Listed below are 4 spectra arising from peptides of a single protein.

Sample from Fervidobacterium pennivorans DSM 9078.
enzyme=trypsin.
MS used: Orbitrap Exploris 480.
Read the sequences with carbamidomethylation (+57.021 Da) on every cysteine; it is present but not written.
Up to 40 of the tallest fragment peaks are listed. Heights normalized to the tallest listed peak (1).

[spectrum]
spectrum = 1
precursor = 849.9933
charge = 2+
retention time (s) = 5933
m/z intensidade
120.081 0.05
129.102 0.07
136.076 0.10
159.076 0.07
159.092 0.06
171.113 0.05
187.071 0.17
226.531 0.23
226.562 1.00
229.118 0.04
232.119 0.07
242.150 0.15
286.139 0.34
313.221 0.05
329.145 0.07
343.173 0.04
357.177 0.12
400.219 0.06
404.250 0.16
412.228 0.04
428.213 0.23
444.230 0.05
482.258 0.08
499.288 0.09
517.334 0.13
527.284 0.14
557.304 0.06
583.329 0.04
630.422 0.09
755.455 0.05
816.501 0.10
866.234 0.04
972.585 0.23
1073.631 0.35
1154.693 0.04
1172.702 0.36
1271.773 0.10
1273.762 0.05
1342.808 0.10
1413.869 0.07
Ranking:
1. GEVAAVVTGVWIIGSIK 0.99
Peak identities: y4 = 404.250, y5 = 517.334, y6 = 630.422, y7 = 816.501, y9 = 972.585, y10 = 1073.631, y11 = 1172.702, y12 = 1271.773, y13 = 1342.808, b2 = 187.071, b3 = 286.139, b4 = 357.177, b5 = 428.213, b6 = 527.284, y1-H2O = 129.102, y11-H2O = 1154.693, a2 = 159.076, a5 = 400.219, a6 = 499.288, internal VA = 171.113, internal EV = 229.118, internal VAA = 242.150, W immonium = 159.092

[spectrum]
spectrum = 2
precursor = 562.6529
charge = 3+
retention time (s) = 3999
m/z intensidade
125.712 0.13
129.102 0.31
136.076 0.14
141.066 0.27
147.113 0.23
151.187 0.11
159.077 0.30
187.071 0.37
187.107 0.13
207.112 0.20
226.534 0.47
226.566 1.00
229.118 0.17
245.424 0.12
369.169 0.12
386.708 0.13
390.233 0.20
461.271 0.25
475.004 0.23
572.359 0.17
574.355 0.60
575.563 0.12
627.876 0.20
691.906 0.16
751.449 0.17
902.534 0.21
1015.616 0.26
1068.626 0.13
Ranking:
1. ADVEQKLNTILASGVK 0.99
Peak identities: y1 = 147.113, y4 = 390.233, y5 = 461.271, y6 = 574.355, y9 = 902.534, y10 = 1015.616, y11²⁺ = 572.359, b2 = 187.071, y1-H2O = 129.102, y4-NH3²⁺ = 187.107, y12-NH3²⁺ = 627.876, y13-H2O²⁺ = 691.906, a2 = 159.077, internal VE = 229.118

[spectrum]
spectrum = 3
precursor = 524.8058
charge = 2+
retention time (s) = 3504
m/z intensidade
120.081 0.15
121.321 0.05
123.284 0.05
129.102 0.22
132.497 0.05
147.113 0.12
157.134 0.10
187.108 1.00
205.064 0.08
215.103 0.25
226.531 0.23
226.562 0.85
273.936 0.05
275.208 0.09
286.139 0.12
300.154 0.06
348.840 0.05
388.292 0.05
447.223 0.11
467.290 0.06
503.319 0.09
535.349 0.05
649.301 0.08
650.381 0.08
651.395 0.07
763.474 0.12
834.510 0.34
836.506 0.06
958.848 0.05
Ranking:
1. DVAIDFLKK 0.98
Peak identities: y1 = 147.113, y2 = 275.208, y3 = 388.292, y5 = 650.381, y6 = 763.474, y7 = 834.510, y8²⁺ = 467.290, b2 = 215.103, b3 = 286.139, y1-H2O = 129.102, a2 = 187.108, internal AID = 300.154, internal AIDF = 447.223, F immonium = 120.081

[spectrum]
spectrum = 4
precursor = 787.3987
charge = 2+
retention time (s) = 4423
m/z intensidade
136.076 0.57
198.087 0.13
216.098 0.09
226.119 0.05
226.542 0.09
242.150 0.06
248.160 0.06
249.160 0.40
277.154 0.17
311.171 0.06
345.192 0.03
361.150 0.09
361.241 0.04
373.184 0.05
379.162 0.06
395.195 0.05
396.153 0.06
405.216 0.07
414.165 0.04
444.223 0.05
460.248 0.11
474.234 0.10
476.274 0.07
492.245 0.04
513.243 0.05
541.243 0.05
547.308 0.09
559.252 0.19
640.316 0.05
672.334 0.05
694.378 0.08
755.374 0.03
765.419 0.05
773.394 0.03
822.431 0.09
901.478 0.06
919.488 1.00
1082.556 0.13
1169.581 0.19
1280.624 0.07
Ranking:
1. YLQSYPGAFADLTK 0.99
Peak identities: y2 = 248.160, y3 = 361.241, y4 = 476.274, y5 = 547.308, y6 = 694.378, y7 = 765.419, y8 = 822.431, y9 = 919.488, y9²⁺ = 460.248, y10 = 1082.556, y11 = 1169.581, b2 = 277.154, b3 = 405.216, b4 = 492.245, y9-H2O = 901.478, y12-NH3 = 1280.624, y12-H2O²⁺ = 640.316, b4-H2O = 474.234, a2 = 249.160, internal QS-H2O = 198.087, internal QS = 216.098, internal PGA = 226.119, internal LQ = 242.150, internal QSY-H2O = 361.150, internal PGAF = 373.184, internal QSY = 379.162, internal PGAFA = 444.223, internal PGAFAD = 559.252, Y immonium = 136.076

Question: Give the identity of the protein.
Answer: ABC-type sugar transport system, periplasmic component (Ferpe_1216, H9UCR1).

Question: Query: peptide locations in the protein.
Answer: ADVEQKLNTILASGVK (65-80), YLQSYPGAFADLTK (97-110), GEVAAVVTGVWIIGSIK (252-268), DVAIDFLKK (311-319).

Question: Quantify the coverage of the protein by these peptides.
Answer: 56 out of 419 residues (13%).